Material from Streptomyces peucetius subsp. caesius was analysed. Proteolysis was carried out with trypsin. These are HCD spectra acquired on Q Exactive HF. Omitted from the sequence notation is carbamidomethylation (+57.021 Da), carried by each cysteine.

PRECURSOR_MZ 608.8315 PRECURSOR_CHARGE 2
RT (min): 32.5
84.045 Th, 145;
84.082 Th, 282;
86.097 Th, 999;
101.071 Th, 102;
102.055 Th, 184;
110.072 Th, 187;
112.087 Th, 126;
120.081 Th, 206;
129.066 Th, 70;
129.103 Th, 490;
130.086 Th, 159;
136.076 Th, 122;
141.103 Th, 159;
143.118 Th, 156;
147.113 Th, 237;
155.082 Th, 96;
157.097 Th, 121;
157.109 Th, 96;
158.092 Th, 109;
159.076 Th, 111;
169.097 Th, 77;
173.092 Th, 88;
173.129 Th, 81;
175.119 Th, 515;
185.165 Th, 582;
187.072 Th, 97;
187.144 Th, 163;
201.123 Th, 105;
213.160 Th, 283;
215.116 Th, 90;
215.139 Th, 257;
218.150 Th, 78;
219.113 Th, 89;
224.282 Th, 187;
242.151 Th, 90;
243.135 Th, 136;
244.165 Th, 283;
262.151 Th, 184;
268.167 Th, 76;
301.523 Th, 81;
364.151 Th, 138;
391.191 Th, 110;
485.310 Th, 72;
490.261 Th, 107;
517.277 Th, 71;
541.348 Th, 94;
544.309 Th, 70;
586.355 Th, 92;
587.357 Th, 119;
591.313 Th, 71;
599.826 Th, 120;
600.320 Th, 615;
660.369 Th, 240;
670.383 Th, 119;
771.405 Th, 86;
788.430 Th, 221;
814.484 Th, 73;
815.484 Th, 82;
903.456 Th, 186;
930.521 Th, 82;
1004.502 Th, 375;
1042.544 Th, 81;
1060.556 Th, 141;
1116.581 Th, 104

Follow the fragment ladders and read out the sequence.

A precursor at m/z 608.8315 with charge 2+ means a neutral mass of 1215.648 Da.

The y-ion series, read from the C-terminus, with a start of 19.018 (water plus a proton):
y1 175.119: +156.101 = R
y2 262.151: +87.032 = S
y3 391.191: +129.040 = E
y4 490.261: +99.070 = V
y6 660.369: +170.108 = a gap that may be A + V, or G + L/I (this step gives no order)
y7 788.430: +128.061 = Q
y8 903.456: +115.026 = D
y9 1004.502: +101.046 = T
Beyond the last y ion, up to the whole peptide (MH+): 212.15 = a gap that may be L/I + V (this step gives no order)

Series: b; read from: N-terminus; start: a proton (1.007):
b2 213.160: +212.153 = a gap that may be L/I + V (this step gives no order)
b? 1042.544: +829.384 = an unassigned stretch
Gap from the last b ion to MH+ - H2O: 156.10 = R

Reading, N- to C-terminus: [gap 212.153]TDQ[gap 170.108]VESR (unresolved stretches are given as masses).

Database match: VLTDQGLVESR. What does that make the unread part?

212.153 = VL (calculated 212.152)
170.108 = GL (calculated 170.106)
The peptide's calculated mass is 1215.646 Da.

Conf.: very high, 99%
What each peak is: 175.119 (y1) | 262.151 (y2) | 391.191 (y3) | 490.261 (y4) | 660.369 (y6) | 788.430 (y7) | 903.456 (y8) | 1004.502 (y9) | 213.160 (b2) | 1042.544 (b10) | 157.109 (y1-18) | 158.092 (y1-17) | 771.405 (y7-17) | 185.165 (a2) | 599.826 (precursor-18(2+)) | 600.320 (precursor-17(2+)) | 187.144 (internal LT-28) | 215.139 (internal LT) | 84.045 (Imm-E-18) | 86.097 (Imm-L/I) | 101.071 (Imm-Q) | 102.055 (Imm-E) | 112.087 (Imm-R-17)